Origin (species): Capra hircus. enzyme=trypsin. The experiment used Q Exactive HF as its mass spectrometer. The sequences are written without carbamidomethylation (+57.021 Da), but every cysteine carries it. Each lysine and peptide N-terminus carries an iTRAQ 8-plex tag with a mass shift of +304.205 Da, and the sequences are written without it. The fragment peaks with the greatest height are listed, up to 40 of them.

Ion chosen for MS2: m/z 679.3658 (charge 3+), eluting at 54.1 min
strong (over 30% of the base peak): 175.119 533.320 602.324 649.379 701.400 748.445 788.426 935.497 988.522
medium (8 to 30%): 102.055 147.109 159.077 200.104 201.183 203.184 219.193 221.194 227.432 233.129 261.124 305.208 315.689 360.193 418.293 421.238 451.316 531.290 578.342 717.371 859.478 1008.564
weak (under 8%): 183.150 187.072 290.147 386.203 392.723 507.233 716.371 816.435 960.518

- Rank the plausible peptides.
  IDPATGEIFSVAQLDR 99%

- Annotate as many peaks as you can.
  175.119 (y(1)), 290.147 (y(2)), 531.290 (y(4)), 602.324 (y(5)), 788.426 (y(7)), 935.497 (y(8)), 418.293 (b(1)), 533.320 (b(2)), 701.400 (b(4)), 859.478 (b(6)), 988.522 (b(7)), 386.203 (y(3)-NH3), 159.077 (int TG), 187.072 (int GE), 200.104 (int AQ), 102.055 (imm E)

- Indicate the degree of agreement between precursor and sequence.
  m/z calculated: 679.3704. Resulting error: -6.7 ppm.